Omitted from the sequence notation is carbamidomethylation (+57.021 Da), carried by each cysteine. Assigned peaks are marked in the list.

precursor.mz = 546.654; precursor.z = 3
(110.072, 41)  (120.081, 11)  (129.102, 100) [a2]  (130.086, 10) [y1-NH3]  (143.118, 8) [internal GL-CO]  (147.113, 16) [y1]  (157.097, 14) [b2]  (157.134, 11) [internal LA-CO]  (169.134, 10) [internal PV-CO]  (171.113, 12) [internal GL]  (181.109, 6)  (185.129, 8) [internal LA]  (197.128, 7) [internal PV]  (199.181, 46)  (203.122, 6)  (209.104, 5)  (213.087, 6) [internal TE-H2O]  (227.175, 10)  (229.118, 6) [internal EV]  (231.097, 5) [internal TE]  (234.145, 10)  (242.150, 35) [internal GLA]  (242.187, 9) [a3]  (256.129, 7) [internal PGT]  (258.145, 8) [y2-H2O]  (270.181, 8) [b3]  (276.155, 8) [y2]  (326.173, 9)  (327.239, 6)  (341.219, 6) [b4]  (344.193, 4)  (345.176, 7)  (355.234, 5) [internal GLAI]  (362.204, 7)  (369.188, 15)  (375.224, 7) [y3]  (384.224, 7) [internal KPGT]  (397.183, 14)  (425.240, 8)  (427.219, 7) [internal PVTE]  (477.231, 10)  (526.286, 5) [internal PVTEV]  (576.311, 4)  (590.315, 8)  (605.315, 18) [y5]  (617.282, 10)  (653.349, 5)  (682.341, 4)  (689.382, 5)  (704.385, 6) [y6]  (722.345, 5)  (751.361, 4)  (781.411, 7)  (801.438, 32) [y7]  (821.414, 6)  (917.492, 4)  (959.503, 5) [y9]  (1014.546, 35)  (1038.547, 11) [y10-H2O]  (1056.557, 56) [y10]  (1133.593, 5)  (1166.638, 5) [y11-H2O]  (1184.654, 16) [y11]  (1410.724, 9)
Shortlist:
1. VGLAIKPGTPVTEVEK (confident)
Modified residues: none
Theoretical neutral mass: 1636.9400 Da
Share of listed intensity explained: 59%
Cleavages seen: 12 of 15
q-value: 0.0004
Order not fixed by the main ion series: V1-G2, G8-T9, T12-E13

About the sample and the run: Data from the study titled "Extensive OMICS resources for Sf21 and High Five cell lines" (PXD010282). The study covers Spodoptera frugiperda and Trichoplusia ni. Sample details: strain: Sf21; material: cells; extract: tryptic peptides, high pH reversed-phase prefractionated; method: MaxQuant Andromeda peak list, HCD FTMS. Proteolysis: trypsin. Fragment peaks have been charge-reduced to 1+ wherever their charge could be determined.